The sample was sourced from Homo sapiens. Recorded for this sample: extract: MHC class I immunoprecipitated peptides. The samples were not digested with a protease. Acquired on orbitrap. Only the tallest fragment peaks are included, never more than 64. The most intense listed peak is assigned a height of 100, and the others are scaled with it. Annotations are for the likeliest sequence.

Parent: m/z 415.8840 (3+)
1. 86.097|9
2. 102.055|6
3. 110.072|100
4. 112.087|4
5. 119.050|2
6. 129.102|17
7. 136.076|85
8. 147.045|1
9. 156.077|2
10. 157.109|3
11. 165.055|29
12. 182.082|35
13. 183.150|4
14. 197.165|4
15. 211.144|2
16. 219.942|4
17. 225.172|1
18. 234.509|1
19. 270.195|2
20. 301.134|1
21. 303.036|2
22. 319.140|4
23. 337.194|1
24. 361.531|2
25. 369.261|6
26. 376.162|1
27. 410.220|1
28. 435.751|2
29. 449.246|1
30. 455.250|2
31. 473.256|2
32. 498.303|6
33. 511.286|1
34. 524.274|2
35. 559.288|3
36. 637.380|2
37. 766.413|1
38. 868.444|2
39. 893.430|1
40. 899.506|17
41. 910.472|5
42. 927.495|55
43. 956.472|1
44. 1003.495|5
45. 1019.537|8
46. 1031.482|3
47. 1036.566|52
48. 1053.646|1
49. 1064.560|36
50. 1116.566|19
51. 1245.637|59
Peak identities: 182.082 y1+ | 319.140 y2+ | 376.162 y3+ | 270.195 b2+ | 369.261 b3+ | 498.303 b4+ | 927.495 b8+ | 1064.560 b9+ | 637.380 b5-NH3+ | 766.413 b6-NH3+ | 910.472 b8-NH3+ | 455.250 b8-H2O++ | 524.274 b9-NH3++ | 899.506 a8+ | 1036.566 a9+ | 1245.637 p+ | 86.097 imm(L/I) | 102.055 imm(E) | 110.072 imm(H) | 112.087 imm(R-NH3) | 136.076 imm(Y)
Leading candidate: RIVERESGHY (prob. 99%)
Modifications: none
Molecular formula: C53H84N18O17
Mass error: +3.2 ppm
Matched intensity: 79%
Backbone bonds with an ion: 6 of 9
Organism: Homo sapiens
Precursor neutral mass: 1244.630 Da